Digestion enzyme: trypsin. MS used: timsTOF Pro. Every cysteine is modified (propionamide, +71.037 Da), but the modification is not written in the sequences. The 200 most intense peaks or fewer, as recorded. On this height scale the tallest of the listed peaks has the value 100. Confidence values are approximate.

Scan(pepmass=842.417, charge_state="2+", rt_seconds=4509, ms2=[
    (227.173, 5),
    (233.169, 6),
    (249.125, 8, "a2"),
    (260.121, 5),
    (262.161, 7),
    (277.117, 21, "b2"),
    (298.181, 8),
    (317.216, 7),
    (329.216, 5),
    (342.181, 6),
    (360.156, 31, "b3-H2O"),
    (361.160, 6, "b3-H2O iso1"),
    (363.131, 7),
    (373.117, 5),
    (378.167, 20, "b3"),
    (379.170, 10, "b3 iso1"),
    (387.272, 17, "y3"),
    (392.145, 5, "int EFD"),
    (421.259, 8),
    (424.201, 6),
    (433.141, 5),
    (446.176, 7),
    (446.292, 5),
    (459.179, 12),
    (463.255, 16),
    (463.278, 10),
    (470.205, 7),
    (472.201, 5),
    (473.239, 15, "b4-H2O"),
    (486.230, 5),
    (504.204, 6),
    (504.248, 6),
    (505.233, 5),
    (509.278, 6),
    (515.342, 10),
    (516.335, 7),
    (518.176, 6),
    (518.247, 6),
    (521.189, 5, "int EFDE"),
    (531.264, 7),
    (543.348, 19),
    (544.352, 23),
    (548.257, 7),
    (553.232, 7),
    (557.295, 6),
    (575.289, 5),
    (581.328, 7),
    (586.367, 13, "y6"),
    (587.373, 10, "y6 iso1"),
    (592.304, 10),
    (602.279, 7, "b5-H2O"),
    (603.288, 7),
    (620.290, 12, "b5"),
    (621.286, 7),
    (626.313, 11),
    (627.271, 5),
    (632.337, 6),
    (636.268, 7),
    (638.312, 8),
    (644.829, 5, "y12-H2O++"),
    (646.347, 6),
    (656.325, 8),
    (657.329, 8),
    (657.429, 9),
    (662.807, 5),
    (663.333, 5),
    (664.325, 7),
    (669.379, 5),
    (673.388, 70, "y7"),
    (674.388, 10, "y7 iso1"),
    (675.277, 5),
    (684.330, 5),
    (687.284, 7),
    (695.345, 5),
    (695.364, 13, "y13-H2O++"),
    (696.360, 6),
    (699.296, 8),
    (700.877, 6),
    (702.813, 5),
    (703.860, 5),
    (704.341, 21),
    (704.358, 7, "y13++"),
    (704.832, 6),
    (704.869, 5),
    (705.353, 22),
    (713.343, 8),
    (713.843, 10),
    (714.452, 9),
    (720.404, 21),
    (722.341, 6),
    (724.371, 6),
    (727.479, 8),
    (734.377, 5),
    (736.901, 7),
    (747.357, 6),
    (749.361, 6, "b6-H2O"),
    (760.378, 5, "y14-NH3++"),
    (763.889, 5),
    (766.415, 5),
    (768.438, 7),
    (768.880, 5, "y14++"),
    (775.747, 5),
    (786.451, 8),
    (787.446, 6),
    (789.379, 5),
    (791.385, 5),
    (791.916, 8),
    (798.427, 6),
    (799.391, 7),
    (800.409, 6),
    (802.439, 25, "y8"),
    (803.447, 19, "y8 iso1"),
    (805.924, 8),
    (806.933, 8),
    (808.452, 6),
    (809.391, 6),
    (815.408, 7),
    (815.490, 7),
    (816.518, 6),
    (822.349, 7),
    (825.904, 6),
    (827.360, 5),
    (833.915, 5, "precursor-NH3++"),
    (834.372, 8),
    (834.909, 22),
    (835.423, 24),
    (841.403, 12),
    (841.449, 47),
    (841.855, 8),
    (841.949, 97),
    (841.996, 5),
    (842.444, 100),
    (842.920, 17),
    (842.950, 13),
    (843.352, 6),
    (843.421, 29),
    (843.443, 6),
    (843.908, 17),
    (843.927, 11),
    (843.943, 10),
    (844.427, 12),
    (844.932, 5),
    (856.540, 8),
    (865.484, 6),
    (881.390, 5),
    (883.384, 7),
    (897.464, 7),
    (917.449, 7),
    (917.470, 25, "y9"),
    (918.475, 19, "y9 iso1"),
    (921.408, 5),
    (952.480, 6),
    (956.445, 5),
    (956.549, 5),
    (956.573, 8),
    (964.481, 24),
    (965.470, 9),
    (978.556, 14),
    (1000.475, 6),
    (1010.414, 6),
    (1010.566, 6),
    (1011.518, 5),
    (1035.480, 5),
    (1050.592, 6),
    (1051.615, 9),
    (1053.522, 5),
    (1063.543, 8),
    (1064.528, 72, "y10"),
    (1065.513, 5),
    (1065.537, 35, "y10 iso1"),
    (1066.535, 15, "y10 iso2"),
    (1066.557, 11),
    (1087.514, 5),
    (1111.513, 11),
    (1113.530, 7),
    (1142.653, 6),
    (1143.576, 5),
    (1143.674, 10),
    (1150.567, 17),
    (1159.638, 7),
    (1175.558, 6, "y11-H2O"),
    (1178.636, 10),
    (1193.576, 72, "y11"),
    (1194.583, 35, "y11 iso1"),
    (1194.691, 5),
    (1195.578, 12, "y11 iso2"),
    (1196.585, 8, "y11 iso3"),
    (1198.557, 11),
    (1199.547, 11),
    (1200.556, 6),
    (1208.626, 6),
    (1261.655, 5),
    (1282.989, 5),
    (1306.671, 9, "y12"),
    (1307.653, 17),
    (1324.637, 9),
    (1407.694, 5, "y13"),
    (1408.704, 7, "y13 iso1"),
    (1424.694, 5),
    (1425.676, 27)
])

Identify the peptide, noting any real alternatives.
FETIEFDESAGAVLR (confidence 99%)
Further peaks fit a co-eluting peptide: ESCLEAYTGIVQGLK, charge 2, m/z 841.44; its peaks: y3 317.216, y6 657.429, y7 714.452, y9 978.556, y11 1178.636